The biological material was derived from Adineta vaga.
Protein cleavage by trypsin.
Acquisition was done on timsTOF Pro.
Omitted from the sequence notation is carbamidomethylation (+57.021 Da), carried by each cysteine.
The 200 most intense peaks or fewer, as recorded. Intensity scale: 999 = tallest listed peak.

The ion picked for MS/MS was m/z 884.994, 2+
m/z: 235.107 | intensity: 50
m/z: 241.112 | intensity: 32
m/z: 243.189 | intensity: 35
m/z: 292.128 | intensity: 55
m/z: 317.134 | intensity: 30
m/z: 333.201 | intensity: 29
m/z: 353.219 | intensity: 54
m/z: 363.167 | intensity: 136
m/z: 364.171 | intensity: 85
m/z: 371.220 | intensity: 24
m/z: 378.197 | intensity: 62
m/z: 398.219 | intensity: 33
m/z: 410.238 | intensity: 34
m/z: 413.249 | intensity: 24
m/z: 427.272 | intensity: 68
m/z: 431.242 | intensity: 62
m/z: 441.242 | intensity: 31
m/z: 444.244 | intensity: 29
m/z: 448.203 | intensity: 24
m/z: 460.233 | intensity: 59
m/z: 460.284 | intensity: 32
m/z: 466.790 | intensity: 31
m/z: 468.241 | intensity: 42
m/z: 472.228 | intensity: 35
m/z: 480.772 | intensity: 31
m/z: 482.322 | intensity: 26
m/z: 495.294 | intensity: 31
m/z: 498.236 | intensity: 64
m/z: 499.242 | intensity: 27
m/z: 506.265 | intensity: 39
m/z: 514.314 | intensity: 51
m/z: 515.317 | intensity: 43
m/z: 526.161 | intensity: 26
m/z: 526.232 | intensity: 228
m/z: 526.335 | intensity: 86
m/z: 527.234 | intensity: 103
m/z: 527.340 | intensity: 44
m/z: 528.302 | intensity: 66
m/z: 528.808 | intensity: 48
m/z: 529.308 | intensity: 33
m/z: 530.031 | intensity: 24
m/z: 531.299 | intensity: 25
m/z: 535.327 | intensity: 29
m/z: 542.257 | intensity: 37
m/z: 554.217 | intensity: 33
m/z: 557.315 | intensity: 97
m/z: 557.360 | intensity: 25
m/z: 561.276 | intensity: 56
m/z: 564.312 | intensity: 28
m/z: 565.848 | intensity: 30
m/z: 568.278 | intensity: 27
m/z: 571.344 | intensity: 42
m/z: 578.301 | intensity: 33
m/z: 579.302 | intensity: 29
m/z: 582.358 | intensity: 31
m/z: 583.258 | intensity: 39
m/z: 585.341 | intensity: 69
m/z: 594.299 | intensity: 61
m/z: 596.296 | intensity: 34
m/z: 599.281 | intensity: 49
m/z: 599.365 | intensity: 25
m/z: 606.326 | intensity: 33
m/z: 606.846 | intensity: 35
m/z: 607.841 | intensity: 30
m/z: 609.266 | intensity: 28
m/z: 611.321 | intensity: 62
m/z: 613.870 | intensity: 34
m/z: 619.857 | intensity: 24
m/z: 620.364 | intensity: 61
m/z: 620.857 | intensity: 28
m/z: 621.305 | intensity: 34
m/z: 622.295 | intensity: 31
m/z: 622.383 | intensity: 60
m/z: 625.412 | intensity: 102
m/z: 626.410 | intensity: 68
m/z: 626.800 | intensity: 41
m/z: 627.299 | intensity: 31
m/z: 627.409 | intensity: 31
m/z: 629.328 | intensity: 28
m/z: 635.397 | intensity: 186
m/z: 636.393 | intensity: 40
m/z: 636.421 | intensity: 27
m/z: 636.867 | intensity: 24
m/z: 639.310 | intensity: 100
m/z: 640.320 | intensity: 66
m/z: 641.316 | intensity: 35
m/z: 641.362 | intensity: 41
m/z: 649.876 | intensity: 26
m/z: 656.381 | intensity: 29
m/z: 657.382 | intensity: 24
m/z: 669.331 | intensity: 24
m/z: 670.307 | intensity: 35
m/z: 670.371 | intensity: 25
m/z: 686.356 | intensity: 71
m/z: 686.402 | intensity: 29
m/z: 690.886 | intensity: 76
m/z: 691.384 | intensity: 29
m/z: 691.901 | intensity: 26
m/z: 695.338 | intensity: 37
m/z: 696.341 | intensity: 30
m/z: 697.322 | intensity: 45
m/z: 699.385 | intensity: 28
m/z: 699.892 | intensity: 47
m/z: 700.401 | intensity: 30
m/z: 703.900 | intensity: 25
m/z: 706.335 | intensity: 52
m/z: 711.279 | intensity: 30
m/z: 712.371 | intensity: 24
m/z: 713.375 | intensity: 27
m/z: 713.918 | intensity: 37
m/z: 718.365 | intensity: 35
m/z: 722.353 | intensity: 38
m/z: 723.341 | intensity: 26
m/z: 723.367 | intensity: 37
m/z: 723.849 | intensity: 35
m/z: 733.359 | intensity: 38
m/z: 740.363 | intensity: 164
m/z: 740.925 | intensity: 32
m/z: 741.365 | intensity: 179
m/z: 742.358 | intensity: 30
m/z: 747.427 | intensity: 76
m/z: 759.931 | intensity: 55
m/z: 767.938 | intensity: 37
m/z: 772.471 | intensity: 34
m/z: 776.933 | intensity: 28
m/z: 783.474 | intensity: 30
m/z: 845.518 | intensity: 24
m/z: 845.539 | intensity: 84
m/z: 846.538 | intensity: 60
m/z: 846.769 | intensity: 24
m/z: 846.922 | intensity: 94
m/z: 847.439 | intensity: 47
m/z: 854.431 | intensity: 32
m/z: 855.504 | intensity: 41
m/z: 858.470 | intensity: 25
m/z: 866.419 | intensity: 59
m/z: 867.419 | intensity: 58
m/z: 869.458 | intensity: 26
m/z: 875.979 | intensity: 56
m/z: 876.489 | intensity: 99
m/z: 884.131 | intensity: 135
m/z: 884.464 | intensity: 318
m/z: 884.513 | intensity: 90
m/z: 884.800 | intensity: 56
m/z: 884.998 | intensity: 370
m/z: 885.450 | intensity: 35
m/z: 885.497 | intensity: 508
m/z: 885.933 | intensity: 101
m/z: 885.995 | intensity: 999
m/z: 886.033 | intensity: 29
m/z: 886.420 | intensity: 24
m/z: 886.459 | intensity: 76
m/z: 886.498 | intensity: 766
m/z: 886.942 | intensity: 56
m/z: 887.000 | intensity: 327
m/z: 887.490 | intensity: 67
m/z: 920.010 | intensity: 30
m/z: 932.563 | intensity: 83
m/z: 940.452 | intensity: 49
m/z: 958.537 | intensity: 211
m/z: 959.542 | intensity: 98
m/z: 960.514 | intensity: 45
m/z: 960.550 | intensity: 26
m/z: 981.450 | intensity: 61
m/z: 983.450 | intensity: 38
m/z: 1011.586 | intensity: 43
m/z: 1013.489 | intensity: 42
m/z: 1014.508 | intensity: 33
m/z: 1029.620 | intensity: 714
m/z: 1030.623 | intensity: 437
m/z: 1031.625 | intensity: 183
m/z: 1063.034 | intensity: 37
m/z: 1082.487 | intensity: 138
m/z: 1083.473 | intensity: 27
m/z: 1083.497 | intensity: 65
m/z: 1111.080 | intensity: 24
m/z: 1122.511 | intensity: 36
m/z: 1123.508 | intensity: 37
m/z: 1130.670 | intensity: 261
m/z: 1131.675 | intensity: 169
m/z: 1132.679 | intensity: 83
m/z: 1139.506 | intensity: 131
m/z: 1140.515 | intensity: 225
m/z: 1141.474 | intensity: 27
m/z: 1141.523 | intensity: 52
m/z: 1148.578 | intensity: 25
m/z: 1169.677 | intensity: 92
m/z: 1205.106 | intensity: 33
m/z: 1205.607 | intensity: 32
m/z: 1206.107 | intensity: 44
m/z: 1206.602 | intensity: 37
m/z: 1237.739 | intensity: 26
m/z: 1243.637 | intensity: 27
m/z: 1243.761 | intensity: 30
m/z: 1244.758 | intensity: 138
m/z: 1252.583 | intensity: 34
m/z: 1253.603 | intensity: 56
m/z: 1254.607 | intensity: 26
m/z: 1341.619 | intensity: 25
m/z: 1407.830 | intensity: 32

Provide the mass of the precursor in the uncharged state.
The m/z less the proton mass (1.00728), all multiplied by 2, is 1767.973 Da.

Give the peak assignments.
b2 235.107, b3 363.167, y8^2 466.790, a4 498.236, a4+i 499.242, int. QYLT 506.265, b4 526.232, b4+i 527.234, y10-17^2 557.315, y10^2 565.848, int. YQYL 568.278, a5 611.321, y11-17^2 613.870, b5-18 621.305, b5-17 622.295, y11^2 622.383, y5 635.397, b5 639.310, y12^2 703.900, a6 712.371, b6-18 722.353, b6-17 723.341, b6 740.363, y13^2 767.938, y7 845.539, y7+i 846.538, parent-18^2 875.979, parent-17^2 876.489, y8 932.563, y9 1029.620, y9+i 1030.623, y9+2i 1031.625, y10 1130.670, y10+i 1131.675, y10+2i 1132.679, y11 1243.761

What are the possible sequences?
AYQYLTPSPIPLLHR, probability 99%

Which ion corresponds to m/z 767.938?
m/z 767.938 corresponds to y13^2, i.e. the last 13 residues (QYLTPSPIPLLHR), charge 2+.

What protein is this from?
BTB domain-containing protein (JYZ213_LOCUS3815, A0A813R0A3, Adineta steineri), residues 506 to 520 (not unique: other genes encoding it, 2).

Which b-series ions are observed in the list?
b2, b3, b4, b5 and b6.